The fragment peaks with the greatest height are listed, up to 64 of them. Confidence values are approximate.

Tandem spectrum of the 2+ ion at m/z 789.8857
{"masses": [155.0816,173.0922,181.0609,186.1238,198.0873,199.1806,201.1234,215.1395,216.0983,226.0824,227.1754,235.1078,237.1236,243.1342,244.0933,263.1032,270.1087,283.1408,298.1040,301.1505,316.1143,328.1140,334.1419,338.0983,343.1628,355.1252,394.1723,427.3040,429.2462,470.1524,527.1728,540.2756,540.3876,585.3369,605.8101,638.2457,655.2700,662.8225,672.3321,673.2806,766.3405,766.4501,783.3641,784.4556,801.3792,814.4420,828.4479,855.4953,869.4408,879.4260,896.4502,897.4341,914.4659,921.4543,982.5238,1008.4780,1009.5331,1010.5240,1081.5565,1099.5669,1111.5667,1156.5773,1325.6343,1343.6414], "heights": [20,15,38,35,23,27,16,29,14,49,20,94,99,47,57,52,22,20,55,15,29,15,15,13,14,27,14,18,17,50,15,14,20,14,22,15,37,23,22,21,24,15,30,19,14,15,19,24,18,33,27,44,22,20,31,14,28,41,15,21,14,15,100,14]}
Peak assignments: 237.1236 -> y2 +FA; 244.0933 -> b2 +QD; 673.2806 -> b6; 801.3792 -> b7 +K; 914.4659 -> b8 +L; 1156.5773 -> b10 +IE; 334.1419 -> y3-H2O; 226.0824 -> b2-H2O; 355.1252 -> b3-H2O; 470.1524 -> b4-H2O; 527.1728 -> b5-H2O; 655.2700 -> b6-H2O; 783.3641 -> b7-H2O; 896.4502 -> b8-H2O; 897.4341 -> b8-NH3; 1009.5331 -> b9-H2O; 1010.5240 -> b9-NH3; 605.8101 -> b11-NH3^2+; 1325.6343 -> b12-NH3; 662.8225 -> b12-H2O^2+; 216.0983 -> a2; 186.1238 -> int. GK; 199.1806 -> int. LI-CO; 215.1395 -> int. IE-CO; 227.1754 -> int. LI; 235.1078 -> int. DF-CO; 243.1342 -> int. IE; 263.1032 -> int. DF; 298.1040 -> int. EAD-H2O; 301.1505 -> int. DGK; 316.1143 -> int. EAD; 427.3040 -> int. GKKL; 429.2462 -> int. DGKK
Possible sequences: {"QDEDGKKLIEADFA": 0.90}
Molecular formula: C68H107N17O26 | Theoretical neutral mass: 1577.7573 Da | Mass error: -0.3 ppm | Bond coverage: 6 of 13 | Protein: Large ribosomal subunit protein uL3 (rpl-3, P50880) | Location: 138-151 | Cleavage: one end was not made by the enzyme

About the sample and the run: The sample was prepared from Caenorhabditis elegans. Experimental condition: strain: syp-4::ha(ie29); gfp::cosa-1(meIs8); genotype: HA-tagged SYP-4, GFP-tagged COSA-1; material: meiotic nuclei from germline; time: young adult (48 hours after L1); medium: peptone-enriched nematode growth medium with E. coli OP50; treatment: bait: anti-HA antibody (SYP-4::HA); extract: anti-HA immunoprecipitation, in-gel digestion. The enzyme used for digestion was chymotrypsin.